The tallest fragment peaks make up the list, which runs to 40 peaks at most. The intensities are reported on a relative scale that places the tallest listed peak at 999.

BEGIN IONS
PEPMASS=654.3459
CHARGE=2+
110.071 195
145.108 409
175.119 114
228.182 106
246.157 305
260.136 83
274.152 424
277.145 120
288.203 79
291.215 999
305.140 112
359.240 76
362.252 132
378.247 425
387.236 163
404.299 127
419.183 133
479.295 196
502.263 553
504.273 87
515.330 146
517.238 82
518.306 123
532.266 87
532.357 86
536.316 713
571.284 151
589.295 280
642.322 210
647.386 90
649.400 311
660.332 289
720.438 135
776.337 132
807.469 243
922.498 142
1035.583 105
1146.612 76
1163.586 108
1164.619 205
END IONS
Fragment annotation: [(145.108, "cleaved tag"), (277.145, "a1"), (291.215, "y1"), (305.140, "b1"), (404.299, "y2"), (419.183, "b2"), (504.273, "a3"), (515.330, "y3-NH3"), (532.266, "b3"), (532.357, "y3"), (647.386, "y4"), (776.337, "b5")]
Top candidate: [iTRAQ4plex]-C[Carbamidomethyl]NLEDQIK[iTRAQ4plex]
How sure: near certain
Also possible: -
Modified residues: an iTRAQ 4-plex tag on the N-terminus, carbamidomethylation on C1 and an iTRAQ 4-plex tag on K8
Precursor mass error: -1.7 ppm
Share of listed intensity explained: 30%
Bond coverage: 7 of 7
Protein: Transport and Golgi organization protein 1 homolog (Mia3, Q8BI84)
Measured neutral mass: 1306.677 Da
Order not shown by the fragments: none

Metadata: The sample material stems from Mus musculus. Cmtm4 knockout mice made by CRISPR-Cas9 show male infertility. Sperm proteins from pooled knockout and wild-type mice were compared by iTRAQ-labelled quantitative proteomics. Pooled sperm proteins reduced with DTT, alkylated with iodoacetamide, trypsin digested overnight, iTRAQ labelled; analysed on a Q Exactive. Peptides were generated by digestion with trypsin. Mass spectrometer used: Q Exactive.